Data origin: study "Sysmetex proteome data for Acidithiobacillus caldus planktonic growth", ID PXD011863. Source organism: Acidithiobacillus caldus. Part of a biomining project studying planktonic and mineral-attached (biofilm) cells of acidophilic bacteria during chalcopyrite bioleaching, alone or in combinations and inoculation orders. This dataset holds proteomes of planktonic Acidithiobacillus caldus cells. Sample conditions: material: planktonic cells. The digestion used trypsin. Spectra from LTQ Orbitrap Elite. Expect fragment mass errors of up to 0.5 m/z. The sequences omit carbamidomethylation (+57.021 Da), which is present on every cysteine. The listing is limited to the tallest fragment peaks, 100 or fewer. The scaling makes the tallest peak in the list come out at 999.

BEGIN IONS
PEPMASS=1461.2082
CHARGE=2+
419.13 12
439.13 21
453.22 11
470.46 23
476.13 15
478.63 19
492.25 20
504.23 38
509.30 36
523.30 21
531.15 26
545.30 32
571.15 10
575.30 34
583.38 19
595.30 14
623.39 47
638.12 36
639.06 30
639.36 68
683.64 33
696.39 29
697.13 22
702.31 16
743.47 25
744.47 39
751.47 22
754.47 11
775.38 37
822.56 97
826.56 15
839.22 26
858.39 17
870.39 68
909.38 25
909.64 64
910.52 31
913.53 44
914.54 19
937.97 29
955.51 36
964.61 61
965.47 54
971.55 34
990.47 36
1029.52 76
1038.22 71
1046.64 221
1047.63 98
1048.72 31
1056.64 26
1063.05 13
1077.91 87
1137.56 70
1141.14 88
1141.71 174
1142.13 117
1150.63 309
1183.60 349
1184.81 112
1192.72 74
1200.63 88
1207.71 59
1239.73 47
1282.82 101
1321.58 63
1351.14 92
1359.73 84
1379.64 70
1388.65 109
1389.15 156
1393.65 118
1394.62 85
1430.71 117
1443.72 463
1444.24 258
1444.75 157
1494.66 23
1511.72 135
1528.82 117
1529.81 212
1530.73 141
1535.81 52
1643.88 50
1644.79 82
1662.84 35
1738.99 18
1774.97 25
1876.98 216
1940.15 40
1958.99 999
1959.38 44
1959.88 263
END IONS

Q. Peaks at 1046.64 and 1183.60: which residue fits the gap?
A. It works out to 136.96, which fits histidine (H) (residue mass 137.06).

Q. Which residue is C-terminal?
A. Lysine (K).

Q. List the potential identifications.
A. GFGFITPEDGKEDVFVHHSAIEGTGFK (prob. 99%)

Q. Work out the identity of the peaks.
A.
ion	m/z
b5-H2O	504.23
y5	509.30
b6	623.39
y7	751.47
y8	822.56
y9	909.64
y9 13C	910.52
b9	964.61
y10-NH3	1029.52
y10	1046.64
y10 13C	1047.63
y21-H2O++	1141.14
y11	1183.60
y22++	1200.63
y12	1282.82
b13	1393.65
b13 13C	1394.62
y14-NH3	1511.72
y14	1528.82
y15	1643.88
y18-H2O	1940.15

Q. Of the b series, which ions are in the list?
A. b6, b9 and b13.